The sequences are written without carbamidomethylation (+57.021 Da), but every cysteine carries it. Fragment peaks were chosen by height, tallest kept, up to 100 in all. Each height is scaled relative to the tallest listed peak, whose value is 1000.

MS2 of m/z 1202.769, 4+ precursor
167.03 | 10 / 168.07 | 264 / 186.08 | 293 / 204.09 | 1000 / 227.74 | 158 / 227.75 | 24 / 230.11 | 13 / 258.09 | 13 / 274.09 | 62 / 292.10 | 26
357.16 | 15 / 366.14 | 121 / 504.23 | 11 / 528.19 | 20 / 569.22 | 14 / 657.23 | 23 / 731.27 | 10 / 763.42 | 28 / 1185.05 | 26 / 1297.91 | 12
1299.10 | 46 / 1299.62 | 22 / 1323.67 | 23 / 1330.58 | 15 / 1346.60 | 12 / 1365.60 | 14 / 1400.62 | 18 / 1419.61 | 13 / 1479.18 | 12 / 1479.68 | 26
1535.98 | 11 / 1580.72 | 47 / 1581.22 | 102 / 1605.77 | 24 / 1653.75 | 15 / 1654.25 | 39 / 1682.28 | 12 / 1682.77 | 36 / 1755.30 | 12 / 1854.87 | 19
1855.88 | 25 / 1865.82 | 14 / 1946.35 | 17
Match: unassigned

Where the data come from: Digestion was done with trypsin. The fragments were produced by HCD.